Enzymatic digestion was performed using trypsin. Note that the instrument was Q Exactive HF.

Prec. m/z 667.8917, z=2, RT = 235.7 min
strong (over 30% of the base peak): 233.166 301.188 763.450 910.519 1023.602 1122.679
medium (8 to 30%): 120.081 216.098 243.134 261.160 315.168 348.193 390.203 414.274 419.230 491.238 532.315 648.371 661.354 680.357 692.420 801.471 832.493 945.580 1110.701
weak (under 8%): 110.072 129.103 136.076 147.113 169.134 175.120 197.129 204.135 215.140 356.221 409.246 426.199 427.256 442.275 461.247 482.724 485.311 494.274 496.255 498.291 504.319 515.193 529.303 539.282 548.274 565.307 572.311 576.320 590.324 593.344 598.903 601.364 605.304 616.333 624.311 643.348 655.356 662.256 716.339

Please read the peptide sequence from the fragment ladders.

The neutral mass of the precursor (m/z 667.8917, 2+) is 1333.769 Da.

The y series goes from the C-terminus, and its starting value is water plus a proton (19.018):
y1 147.113: +128.095 = K
y2 204.135: +57.022 = G
y3 301.188: +97.053 = P
y4 414.274: +113.086 = L/I
y5 485.311: +71.037 = A
y6 648.371: +163.060 = Y
y8 832.493: +184.122 = a gap consistent with A + L/I
y9 945.580: +113.087 = L/I
Interval from the last y ion to the full peptide (MH+): 389.20 = a gap, not read here

The b ladder begins at 1.007 (a proton) and is read from the N-terminus:
b2 261.160: +260.153 = a gap consistent with F + L/I
b3 390.203: +129.043 = E

These singly charged ions give only part of the sequence: [gap 260.153]EL[gap 184.122]YALPGK. Leu and Ile weigh the same, so both are written L.

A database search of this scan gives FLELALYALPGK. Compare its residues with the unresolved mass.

Gap 260.153 -> FL (260.152)
Gap 184.122 -> AL (184.121)
Whole peptide: calculated 1333.765 Da, measured 1333.769.

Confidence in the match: firm, 99%
Identified fragments:
- y3, 301.188
- a2, 233.166
- y8, 832.493
- b2, 261.160
- y6, 648.371
- imm. F, 120.081
- y9, 945.580
- internal ALY, 348.193
- b3, 390.203
- y4, 414.274
- internal ALYA, 419.230
- imm. Y, 136.076
- y5, 485.311
- internal LELA, 427.256
- y1, 147.113
- y2, 204.135
- y1-H2O, 129.103
- y10-NH3++, 529.303
- internal LEL, 356.221